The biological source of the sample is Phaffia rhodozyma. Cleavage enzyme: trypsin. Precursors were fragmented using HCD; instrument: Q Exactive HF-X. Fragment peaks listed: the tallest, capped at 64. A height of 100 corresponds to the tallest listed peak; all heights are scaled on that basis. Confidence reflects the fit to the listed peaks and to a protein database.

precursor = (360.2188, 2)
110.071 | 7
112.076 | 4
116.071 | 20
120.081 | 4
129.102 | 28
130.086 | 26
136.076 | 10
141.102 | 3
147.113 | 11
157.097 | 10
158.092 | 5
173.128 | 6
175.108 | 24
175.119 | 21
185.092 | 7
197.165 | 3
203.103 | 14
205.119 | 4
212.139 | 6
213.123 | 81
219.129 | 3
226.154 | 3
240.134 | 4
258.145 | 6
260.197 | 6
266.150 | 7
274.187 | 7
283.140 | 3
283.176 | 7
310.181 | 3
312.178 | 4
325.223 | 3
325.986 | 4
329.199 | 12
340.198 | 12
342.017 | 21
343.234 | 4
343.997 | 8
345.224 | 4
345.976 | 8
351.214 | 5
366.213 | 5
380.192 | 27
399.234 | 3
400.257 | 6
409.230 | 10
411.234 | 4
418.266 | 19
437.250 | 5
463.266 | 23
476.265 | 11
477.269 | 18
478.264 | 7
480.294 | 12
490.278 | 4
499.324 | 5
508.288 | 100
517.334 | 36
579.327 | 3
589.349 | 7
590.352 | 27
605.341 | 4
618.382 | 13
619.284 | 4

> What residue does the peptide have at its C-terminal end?
It is lysine (K).

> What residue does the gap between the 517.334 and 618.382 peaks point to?
It works out to 101.048, which fits threonine (T) (residue mass 101.048).

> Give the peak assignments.
  147.113 y1 +K
  260.197 y2 +I
  418.266 y4 +GT
  517.334 y5 +V
  618.382 y6 +T
  203.103 b2 +TT
  129.102 y1-H2O
  130.086 y1-NH3
  343.234 y3-H2O
  400.257 y4-H2O
  499.324 y5-H2O
  185.092 b2-H2O
  175.108 a2
  351.214 prec-H2O++
  240.134 internal TVG-H2O
  258.145 internal TVG

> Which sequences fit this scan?
TTVGTIK [99%]

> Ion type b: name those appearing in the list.
b2.

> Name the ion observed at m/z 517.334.
The ion at m/z 517.334 is y5, corresponding to the last 5 residues (VGTIK), charge 1+.

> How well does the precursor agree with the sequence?
The m/z calculates to 360.2185, so the error is +0.8 ppm.

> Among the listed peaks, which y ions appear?
y1, y2, y4, y5 and y6.